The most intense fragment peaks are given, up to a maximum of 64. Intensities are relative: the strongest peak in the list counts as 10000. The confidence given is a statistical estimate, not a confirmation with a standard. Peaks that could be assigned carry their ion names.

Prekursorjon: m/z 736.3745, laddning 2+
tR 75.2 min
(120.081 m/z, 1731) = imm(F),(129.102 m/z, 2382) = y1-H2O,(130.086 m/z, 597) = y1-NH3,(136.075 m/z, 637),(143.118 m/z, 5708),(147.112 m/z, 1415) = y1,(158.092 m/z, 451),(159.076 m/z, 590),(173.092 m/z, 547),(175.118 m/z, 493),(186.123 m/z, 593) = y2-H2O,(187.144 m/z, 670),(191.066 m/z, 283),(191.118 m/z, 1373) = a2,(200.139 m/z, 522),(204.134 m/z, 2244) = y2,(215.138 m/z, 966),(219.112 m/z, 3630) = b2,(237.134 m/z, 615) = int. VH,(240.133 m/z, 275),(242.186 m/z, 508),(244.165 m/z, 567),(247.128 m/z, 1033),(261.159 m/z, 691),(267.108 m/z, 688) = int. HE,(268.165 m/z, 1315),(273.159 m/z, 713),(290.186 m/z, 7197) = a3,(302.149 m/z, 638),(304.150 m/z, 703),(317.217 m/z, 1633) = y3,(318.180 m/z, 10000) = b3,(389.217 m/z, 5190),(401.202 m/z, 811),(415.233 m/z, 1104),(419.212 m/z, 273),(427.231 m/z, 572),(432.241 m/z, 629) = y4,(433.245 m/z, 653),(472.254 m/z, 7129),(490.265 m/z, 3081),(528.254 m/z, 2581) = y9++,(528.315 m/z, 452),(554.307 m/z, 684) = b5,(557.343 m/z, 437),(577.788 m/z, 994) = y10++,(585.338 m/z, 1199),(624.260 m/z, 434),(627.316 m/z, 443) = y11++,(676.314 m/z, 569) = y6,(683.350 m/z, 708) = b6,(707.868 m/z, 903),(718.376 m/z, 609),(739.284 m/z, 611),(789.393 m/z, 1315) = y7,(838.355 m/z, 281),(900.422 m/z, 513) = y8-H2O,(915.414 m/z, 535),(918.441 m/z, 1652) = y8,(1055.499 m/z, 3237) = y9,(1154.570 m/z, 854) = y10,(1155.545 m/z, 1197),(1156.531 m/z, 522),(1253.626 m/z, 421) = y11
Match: AFVVHELEDDLGK - confident, 99%
Monoisotopic mass: 1470.7355 Da | Precursor error: -0.7 ppm | Intensity explained: 53% | Backbone bonds with an ion: 10 of 12 | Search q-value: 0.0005 | Precursor neutral mass: 1470.734 Da | Residues whose order the peaks leave open: A1-F2, E8-D9

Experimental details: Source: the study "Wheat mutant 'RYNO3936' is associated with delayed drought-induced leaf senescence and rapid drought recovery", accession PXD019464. organism=Triticum aestivum. Sample details: material: leaf. Protease: trypsin. The instrument in this experiment was Orbitrap Fusion.